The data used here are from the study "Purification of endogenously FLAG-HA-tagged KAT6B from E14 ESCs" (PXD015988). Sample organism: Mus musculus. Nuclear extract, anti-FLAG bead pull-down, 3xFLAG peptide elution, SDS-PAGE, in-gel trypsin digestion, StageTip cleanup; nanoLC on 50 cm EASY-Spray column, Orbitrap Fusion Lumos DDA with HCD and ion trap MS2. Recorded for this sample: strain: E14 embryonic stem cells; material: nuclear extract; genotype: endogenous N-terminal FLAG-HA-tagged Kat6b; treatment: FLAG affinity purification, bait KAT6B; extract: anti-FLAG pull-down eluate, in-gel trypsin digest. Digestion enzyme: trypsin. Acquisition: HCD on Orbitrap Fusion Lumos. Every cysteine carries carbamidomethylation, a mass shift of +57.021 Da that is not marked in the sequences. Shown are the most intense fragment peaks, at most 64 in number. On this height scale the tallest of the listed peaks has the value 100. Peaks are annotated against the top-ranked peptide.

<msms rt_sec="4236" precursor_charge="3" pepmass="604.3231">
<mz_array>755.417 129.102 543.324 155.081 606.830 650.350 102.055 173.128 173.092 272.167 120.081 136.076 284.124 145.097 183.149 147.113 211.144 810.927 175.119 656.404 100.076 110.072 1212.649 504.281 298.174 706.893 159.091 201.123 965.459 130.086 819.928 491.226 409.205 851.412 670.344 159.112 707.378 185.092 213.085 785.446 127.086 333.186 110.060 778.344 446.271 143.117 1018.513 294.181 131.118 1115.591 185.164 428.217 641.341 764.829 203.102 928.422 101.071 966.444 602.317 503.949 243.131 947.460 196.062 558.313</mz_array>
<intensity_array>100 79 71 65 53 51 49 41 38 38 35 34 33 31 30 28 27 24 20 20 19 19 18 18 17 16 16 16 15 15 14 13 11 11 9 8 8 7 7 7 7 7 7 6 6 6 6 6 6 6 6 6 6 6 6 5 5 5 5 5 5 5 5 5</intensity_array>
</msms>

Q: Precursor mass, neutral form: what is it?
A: First m/z − 1.00728, then × 3: 1809.947 Da.

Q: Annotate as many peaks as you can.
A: 175.119 = y1 | 333.186 = y3 | 446.271 = y4 | 543.324 = y5 | 272.167 = y5++ | 656.404 = y6 | 785.446 = y7 | 1115.591 = y10 | 558.313 = y10++ | 1212.649 = y11 | 606.830 = y11++ | 650.350 = y12++ | 706.893 = y13++ | 755.417 = y14++ | 503.949 = y14+++ | 819.928 = y15++ | 173.092 = b2 | 641.341 = y12-H2O++ | 810.927 = y15-H2O++ | 155.081 = b2-H2O | 284.124 = b3-H2O | 145.097 = a2 | 173.128 = int LS-CO | 183.149 = int PL-CO | 185.092 = int SP | 201.123 = int LS | 211.144 = int PL | 298.174 = int PLS | 670.344 = int PSDKEL | 102.055 = Imm-E

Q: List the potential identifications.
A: ATEPLSPSDKELPLASR 99%